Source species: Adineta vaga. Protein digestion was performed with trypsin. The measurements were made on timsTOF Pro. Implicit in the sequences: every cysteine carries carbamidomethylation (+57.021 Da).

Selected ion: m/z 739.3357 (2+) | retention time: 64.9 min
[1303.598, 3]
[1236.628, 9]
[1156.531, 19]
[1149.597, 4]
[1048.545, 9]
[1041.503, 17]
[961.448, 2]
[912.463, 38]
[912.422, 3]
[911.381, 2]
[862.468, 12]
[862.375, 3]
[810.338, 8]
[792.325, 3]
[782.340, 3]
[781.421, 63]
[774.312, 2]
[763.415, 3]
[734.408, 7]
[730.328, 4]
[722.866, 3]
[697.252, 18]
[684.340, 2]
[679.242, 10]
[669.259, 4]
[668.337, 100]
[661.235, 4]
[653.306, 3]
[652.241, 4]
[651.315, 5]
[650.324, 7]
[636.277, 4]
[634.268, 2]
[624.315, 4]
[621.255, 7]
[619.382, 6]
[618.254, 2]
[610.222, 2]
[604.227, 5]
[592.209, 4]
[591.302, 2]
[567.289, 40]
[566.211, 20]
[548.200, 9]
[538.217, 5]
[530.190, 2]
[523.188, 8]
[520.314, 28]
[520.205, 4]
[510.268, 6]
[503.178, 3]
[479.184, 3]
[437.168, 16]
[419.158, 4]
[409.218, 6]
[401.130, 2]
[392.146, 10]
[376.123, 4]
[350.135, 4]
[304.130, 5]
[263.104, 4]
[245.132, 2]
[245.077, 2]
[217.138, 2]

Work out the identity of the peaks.
409.22 (y3), 510.27 (y4), 567.29 (y5), 668.34 (y6), 781.42 (y7), 912.46 (y8), 1041.50 (y9), 1156.53 (y10), 1303.60 (y11), 437.17 (b4), 566.21 (b5), 697.25 (b6), 810.34 (b7), 911.38 (b8), 650.32 (y6-H2O), 651.32 (y6-NH3), 763.42 (y7-H2O), 304.13 (b3-H2O), 419.16 (b4-H2O), 548.20 (b5-H2O), 679.24 (b6-H2O), 792.33 (b7-H2O), 538.22 (a5), 669.26 (a6), 782.34 (a7), 730.33 (precursor-H2O^2), 217.14 (MI-CO internal), 245.08 (DE internal), 245.13 (MI internal), 263.10 (FD internal), 350.14 (SFD internal), 392.15 (FDE internal), 523.19 (FDEM internal)

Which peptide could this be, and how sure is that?
SSFDEMITGTSFR (0.99)